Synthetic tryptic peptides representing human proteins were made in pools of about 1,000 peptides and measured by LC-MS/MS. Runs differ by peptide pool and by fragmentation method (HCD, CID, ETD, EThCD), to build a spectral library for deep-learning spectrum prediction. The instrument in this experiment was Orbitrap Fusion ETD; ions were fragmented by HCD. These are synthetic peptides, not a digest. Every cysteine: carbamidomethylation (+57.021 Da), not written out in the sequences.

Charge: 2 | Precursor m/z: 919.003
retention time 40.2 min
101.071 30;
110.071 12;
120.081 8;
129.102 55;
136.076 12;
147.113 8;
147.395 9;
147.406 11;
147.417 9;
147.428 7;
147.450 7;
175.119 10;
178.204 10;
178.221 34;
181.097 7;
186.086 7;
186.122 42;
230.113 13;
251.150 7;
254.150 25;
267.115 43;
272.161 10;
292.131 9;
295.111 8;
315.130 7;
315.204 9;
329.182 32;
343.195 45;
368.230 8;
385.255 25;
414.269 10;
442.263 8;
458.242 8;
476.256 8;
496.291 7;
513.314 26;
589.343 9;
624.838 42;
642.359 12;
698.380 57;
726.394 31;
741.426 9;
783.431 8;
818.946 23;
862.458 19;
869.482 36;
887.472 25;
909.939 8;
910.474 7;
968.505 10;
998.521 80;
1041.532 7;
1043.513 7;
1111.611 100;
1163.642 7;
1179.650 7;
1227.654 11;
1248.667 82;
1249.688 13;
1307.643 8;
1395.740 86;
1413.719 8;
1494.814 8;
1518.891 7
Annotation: 101.07 = imm Q | 110.07 = imm H | 120.08 = imm F | 175.12 = y1 | 230.11 = internal SAA | 251.15 = internal HL | 254.15 = b3-H2O | 272.16 = b3 | 315.20 = a4 | 329.18 = internal SAAV | 343.20 = b4 | 368.23 = y3-NH3 | 385.26 = y3 | 414.27 = a5 | 442.26 = b5 | 496.29 = y4-NH3 | 513.31 = y4 | 589.34 = b6 | 624.84 = y10++ | 642.36 = y5 | 698.38 = y11++ | 726.39 = b7 | 741.43 = y6 | 783.43 = y13++ | 818.95 = y14++ | 862.46 = y15++ | 869.48 = y7 | 998.52 = y8 | 1111.61 = y9 | 1248.67 = y10 | 1249.69 = y10 isotope | 1395.74 = y11 | 1494.81 = y12
Ranked matches:
1) ISAAVFHLEQVEQPLR [99%]
PTMs: none
Molecular formula: C83H133N23O24
Intensity explained: 69%
Bonds covered: 14 of 15
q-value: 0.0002
Order taken from the database: P14-L15